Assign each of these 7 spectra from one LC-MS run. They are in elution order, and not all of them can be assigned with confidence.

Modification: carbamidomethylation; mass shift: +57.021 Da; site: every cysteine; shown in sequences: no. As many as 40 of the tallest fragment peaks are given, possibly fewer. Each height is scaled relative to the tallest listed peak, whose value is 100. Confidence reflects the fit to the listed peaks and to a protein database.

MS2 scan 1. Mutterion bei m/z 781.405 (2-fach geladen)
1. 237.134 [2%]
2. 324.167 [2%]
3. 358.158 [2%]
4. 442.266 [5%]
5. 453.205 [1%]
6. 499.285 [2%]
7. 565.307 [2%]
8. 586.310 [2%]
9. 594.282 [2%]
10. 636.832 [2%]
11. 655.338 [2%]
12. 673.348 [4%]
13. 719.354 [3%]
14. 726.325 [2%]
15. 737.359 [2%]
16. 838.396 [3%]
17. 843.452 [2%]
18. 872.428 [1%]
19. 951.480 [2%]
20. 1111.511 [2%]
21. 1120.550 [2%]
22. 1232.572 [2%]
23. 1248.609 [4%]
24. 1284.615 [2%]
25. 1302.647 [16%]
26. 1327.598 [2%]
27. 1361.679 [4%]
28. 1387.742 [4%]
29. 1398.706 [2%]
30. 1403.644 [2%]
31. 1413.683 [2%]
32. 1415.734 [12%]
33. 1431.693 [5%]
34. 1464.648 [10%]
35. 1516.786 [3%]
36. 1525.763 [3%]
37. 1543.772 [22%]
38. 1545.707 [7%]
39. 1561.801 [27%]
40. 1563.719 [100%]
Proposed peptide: no confident match
Observed mass: 1560.795 Da
A peptide near this m/z would explain some peaks: VHSECLTGDVFGSR (2+), giving b2 237.134, b3 324.167, y5 565.307, b6 726.325, y7 737.359, y12 1327.598, y13 1464.648

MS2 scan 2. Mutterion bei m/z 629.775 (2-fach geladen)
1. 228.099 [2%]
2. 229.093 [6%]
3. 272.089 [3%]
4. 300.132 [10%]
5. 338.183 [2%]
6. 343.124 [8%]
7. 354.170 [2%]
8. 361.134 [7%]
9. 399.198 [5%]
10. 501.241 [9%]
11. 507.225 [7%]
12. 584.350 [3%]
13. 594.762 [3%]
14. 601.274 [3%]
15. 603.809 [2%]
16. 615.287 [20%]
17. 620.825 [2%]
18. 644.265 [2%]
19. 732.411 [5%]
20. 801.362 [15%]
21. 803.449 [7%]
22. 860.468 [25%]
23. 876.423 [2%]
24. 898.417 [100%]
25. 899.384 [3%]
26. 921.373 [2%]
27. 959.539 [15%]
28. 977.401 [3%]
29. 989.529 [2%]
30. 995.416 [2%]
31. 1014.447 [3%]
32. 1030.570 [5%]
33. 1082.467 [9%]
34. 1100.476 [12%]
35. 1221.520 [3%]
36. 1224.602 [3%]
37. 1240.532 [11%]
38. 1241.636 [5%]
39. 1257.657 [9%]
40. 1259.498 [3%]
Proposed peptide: NVEDQHEMTR
ID confidence: 0.50
Could also be: nothing close
Observed mass: 1257.535 Da
Interpreted peaks:
ion	m/z
y6	801.362
y7-17	899.384
Further peaks fit a co-eluting peptide: NNAVGATEEILK (2+), giving b2 229.093, b3 300.132, b4 399.198, y6 732.411, y7 803.449, y8 860.468, y9 959.539

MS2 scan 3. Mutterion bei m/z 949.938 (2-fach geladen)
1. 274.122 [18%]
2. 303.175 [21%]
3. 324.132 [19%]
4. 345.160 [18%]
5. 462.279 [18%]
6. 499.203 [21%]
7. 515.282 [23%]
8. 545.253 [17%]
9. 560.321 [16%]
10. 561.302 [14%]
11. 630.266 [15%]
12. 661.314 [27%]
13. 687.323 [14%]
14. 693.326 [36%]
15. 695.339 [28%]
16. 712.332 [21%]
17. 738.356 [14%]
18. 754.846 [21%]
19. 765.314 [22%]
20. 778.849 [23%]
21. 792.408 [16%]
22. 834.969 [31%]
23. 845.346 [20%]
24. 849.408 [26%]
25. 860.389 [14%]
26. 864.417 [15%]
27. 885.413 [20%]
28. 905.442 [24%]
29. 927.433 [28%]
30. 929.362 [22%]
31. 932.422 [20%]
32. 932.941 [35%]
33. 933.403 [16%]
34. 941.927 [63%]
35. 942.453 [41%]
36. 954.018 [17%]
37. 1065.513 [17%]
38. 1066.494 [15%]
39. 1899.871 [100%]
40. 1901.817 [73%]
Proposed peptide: unknown
Observed mass: 1897.861 Da

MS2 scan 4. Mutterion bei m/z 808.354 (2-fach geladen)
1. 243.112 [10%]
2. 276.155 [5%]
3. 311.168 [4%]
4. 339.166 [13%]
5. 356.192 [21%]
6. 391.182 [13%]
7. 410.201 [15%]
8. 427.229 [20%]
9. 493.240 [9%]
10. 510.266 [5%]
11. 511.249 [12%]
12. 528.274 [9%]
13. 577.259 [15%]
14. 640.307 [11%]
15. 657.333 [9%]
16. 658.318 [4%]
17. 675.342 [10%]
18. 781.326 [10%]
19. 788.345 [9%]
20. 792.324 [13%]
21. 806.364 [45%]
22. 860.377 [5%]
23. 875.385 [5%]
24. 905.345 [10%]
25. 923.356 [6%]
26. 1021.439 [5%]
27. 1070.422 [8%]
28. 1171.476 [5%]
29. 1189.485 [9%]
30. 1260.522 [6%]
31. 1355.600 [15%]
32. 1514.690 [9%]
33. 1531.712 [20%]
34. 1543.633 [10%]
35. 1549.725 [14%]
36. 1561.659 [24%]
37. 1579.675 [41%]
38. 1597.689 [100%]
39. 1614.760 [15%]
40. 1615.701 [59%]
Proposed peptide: no confident match
Observed mass: 1614.693 Da

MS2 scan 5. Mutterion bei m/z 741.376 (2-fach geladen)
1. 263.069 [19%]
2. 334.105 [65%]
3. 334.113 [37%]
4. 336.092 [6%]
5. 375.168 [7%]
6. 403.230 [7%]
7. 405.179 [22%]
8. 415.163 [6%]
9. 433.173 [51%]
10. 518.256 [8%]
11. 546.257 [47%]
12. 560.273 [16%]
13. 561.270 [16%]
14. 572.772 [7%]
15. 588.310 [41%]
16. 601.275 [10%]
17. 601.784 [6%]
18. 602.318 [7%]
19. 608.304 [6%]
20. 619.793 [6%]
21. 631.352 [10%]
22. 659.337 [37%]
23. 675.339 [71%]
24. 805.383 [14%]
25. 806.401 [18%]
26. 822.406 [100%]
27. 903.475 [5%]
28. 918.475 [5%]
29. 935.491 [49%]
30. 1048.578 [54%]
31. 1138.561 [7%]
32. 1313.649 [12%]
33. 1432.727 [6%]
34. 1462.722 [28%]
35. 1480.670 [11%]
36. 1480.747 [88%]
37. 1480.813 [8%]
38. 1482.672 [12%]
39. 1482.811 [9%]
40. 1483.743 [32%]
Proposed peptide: not identified
Observed mass: 1480.737 Da
A peptide near this m/z would explain some peaks: M(ox)DAVLLFSGQGAQK (2+), giving b2 263.069, b3 334.105, y4 403.230, b4 433.173, b5 546.257, y6 588.310, y7 675.339, y8 822.406, y9 935.491, y10 1048.578

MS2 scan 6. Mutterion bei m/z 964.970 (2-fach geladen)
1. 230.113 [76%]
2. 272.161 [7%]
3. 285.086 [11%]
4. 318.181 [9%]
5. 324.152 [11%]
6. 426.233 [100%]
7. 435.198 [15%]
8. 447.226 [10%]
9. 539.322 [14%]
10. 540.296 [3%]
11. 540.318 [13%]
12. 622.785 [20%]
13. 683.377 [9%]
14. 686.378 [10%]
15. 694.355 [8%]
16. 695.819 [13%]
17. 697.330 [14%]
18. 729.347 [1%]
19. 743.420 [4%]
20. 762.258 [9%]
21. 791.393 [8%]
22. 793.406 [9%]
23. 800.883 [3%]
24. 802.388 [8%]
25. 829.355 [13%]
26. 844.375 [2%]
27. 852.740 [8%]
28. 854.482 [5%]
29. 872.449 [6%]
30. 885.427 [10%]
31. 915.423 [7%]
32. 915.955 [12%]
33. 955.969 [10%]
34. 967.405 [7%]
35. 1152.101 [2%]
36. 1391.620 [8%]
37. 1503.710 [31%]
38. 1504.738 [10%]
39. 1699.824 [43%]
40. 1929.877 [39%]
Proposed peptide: unassigned
Observed mass: 1927.925 Da

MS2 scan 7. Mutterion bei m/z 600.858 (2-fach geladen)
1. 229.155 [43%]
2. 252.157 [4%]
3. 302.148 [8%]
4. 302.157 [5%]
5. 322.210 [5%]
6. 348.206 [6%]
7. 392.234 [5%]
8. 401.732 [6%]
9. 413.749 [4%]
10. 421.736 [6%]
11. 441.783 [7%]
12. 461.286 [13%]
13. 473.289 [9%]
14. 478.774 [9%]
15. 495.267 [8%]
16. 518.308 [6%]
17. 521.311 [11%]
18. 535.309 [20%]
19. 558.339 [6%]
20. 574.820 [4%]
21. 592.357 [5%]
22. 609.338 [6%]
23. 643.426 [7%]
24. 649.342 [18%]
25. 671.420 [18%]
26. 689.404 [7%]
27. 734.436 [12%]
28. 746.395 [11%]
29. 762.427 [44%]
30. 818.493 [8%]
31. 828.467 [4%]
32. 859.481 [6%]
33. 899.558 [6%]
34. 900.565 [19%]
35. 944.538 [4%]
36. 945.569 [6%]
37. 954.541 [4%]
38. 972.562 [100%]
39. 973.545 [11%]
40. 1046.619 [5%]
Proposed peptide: no confident match
Observed mass: 1199.701 Da

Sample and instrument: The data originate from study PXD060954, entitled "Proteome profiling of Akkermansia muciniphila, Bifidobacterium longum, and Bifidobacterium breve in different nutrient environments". The biological material was derived from Akkermansia muciniphila ATCC BAA-835. The sample: strain: ATCC BAA-835; treatment: monoculture; medium: BHI base medium; material: cell pellet; time: 24 h. Protease for the digest: trypsin. Instrument = timsTOF Pro.